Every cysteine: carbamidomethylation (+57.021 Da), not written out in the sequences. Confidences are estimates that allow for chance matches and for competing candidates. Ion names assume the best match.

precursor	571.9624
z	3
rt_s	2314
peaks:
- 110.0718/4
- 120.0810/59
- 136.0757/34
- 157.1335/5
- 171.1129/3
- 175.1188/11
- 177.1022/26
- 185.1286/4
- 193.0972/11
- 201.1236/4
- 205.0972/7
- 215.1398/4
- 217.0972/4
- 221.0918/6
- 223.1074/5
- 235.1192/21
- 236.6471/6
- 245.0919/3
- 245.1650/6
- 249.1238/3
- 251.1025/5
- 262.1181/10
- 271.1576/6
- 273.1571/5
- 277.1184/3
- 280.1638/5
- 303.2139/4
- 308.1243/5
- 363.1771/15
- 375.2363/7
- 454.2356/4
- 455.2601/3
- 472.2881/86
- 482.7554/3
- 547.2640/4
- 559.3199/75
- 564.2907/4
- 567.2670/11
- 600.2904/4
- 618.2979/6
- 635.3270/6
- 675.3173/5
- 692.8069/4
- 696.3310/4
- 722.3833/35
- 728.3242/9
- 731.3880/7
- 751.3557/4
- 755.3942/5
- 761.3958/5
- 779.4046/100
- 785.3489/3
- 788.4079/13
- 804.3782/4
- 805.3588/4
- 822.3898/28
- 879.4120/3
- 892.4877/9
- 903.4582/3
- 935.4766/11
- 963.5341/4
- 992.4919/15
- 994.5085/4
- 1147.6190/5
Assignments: 110.0718 = Imm-H, 120.0810 = Imm-F, 136.0757 = Imm-Y, 157.1335 = internal AL-CO, 171.1129 = internal LG, 175.1188 = y1, 177.1022 = a2, 185.1286 = internal AL, 193.0972 = internal GY-CO, 201.1236 = internal SL, 205.0972 = b2, 221.0918 = internal GY, 223.1074 = internal YS-CO, 235.1192 = internal PH, 236.6471 = y4 2+, 251.1025 = internal YS, 271.1576 = y5-H2O 2+, 280.1638 = y5 2+, 308.1243 = internal GYS, 363.1771 = internal PHQ, 375.2363 = y3, 455.2601 = y4-NH3, 472.2881 = y4, 547.2640 = internal PHQPS, 559.3199 = y5, 567.2670 = b5, 618.2979 = internal PHQPSA, 722.3833 = y6, 751.3557 = b7, 755.3942 = y14 2+, 761.3958 = y7-H2O, 779.4046 = y7, 804.3782 = b8-H2O, 805.3588 = b8-NH3, 822.3898 = b8, 892.4877 = y8, 935.4766 = b9, 963.5341 = y9, 992.4919 = b10, 1147.6190 = y11
Peptide: GFPHQPSALGYSPSLR
Conf.: secure
Other contenders: none found
PTMs: none | Chemical formula: C78H116N22O22 | Monoisotopic mass: 1712.8635 Da | Matched intensity: 85% | From protein: LLGL scribble cell polarity complex component 2 (LLGL2, Q6P1M3) | Taxon: Homo sapiens | Measured neutral mass: 1712.865 Da | Order taken from the database: G1-F2, P3-Q5, P6-S7, S14-L15

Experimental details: The sample derives from Homo sapiens. Fragmentation by HCD.